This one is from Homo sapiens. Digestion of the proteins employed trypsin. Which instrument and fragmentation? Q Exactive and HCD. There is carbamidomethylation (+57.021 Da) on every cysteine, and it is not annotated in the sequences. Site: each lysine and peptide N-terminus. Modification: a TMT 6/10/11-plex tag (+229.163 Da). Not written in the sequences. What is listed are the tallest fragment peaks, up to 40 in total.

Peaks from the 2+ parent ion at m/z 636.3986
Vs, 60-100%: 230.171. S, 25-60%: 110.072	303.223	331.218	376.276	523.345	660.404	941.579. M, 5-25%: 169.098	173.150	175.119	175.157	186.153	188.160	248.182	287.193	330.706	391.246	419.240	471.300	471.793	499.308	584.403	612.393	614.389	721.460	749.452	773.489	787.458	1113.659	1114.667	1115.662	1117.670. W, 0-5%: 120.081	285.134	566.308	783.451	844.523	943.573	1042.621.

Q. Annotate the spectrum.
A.
Imm-H 110.072
Imm-F 120.081
internal PA 169.098
whole tag 230.171
internal HF 285.134
a1 303.223
b1 331.218
y1 376.276
internal PALH 419.240
b3 499.308
y2 523.345
internal PALHF 566.308
b4 612.393
y3 660.404
a5 721.460
b5 749.452
y4 773.489
y5 844.523
y6 941.579

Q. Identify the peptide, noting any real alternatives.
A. TPALHFK 99%

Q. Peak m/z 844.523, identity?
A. m/z 844.523 represents y5, namely the last 5 residues (ALHFK), charge 1+.

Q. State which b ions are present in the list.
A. b1, b3, b4 and b5.